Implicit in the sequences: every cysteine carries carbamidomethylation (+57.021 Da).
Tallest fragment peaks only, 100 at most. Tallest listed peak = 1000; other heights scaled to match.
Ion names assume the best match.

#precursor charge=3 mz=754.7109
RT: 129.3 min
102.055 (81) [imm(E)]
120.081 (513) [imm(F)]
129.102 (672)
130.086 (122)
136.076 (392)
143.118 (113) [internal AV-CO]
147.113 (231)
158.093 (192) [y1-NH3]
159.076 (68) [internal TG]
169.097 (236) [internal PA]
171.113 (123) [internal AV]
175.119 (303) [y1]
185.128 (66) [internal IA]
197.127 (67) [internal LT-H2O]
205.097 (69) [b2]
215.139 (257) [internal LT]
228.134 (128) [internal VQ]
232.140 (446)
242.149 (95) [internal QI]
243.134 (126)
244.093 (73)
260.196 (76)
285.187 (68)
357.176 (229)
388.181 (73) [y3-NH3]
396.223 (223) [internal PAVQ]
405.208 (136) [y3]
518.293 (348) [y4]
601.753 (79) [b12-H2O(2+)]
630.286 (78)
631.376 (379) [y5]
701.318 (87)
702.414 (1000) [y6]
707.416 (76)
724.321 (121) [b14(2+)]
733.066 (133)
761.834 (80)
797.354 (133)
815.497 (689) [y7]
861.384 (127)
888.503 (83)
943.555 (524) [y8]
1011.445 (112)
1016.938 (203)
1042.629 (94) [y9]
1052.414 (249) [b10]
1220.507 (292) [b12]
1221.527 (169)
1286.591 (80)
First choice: FGN[+0.9840]DEKDTGSPAVQIALLTER (0.85)
PTMs: deamidation on N3
Chemical formula: C97H156N26O36
Calculated mass: 2261.1176 Da
Mass error: -3.0 ppm
Bond coverage: 10 of 20
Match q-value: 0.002
Neutral mass: 2261.111 Da
Stretches of unproven order: F1-G2, N3-S10, P11-A12, T19-E20

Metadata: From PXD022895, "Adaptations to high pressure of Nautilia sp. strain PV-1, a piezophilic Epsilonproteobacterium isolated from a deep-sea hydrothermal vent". The sample comes from Nautilia sp. PV-1. Recorded for this sample: strain: PV-1; material: cells; genome: NZ_CP026530. Peptides were generated by digestion with trypsin. MS/MS acquired on Q Exactive HF.